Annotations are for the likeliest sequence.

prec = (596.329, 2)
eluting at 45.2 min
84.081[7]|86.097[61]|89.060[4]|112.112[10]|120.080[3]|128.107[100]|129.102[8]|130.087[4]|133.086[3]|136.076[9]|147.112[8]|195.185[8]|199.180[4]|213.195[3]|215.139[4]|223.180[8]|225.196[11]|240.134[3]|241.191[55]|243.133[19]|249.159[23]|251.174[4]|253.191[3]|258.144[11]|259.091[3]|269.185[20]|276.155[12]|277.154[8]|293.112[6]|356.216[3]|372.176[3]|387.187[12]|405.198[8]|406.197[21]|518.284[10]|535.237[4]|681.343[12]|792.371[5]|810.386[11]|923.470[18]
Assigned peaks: 84.081 = imm K-NH3 | 86.097 = imm L/I | 128.107 = a(1) | 129.102 = y(1)-H2O | 130.087 = y(1)-NH3 | 136.076 = imm Y | 147.112 = y(1) | 215.139 = int(LE-CO) | 241.191 = a(2) | 243.133 = int(LE) | 249.159 = int(YL-CO) | 251.174 = b(2)-H2O | 258.144 = y(2)-H2O | 259.091 = int(EE) | 269.185 = b(2) | 276.155 = y(2) | 277.154 = int(YL) | 293.112 = int(EY) | 356.216 = int(LLE) | 372.176 = int(LEE) | 387.187 = y(3)-H2O | 405.198 = y(3) | 406.197 = int(LEY) | 518.284 = y(4) | 535.237 = int(EYLE) | 681.343 = y(5) | 792.371 = y(6)-H2O | 810.386 = y(6) | 923.470 = y(7)
Suggested sequence: [Acetyl]-LLLEYLEEK [probable, 85%]
PTMs: acetylation on the N-terminus | Molecular formula: C56H90N10O18 | Bonds covered: 7 of 8 | Protein match: Glutathione S-transferase class-mu 26 kDa isozyme (P08515) | Position in protein: 19-27 | Taxon: Schistosoma japonicum | Neutral mass: 1190.643 Da | Residues whose order the peaks leave open: L1-L2

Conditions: Sample: Saccharomyces cerevisiae. Peptides analysed by nano-LC-MS/MS with HCD on an Orbitrap (Q Exactive). The sample: material: purified Dot1p protein (gel band). The enzyme used for digestion was trypsin. Data were collected on Q Exactive HF.